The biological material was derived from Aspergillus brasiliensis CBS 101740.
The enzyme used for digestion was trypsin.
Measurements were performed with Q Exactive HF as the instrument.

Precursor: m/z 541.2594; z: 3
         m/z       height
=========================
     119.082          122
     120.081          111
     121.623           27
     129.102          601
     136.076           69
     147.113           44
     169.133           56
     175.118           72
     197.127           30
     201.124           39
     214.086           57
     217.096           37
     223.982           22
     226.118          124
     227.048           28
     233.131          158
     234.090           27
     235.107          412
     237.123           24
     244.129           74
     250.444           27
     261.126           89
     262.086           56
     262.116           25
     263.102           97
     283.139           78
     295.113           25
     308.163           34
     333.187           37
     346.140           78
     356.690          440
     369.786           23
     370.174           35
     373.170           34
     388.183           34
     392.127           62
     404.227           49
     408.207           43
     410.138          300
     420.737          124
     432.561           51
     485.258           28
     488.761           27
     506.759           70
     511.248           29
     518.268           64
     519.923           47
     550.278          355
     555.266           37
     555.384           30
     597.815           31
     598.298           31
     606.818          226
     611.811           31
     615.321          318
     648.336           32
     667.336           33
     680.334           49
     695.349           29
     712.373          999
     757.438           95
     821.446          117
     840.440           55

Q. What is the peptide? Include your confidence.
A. DFM(ox)LSGDKPPNAASR
Estimated confidence: almost certain, 99%

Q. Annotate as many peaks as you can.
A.
- 120.081: imm F
- 175.118: y(1)
- 201.124: int LS
- 233.131: int M(ox)L-CO
- 235.107: a(2)
- 244.129: int DK
- 261.126: int M(ox)L
- 263.102: b(2)
- 283.139: int PNA
- 308.163: y(6)++
- 333.187: y(3)
- 346.140: b(3)-CH4SO
- 356.690: y(7)++
- 373.170: int LSGD
- 388.183: int SGDK
- 392.127: b(3)-H2O
- 404.227: y(4)
- 410.138: b(3)
- 420.737: y(8)++
- 506.759: y(10)++
- 518.268: y(5)
- 519.923: parent-CH4SO+++
- 550.278: y(11)++
- 597.815: y(12)-H2O++
- 598.298: y(6)-NH3
- 606.818: y(12)++
- 615.321: y(6)
- 648.336: y(13)-CH4SO++
- 680.334: y(13)++
- 695.349: y(7)-NH3
- 712.373: y(7)

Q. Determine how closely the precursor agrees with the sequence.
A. Calculated m/z 541.2595 implies an error of -0.1 ppm.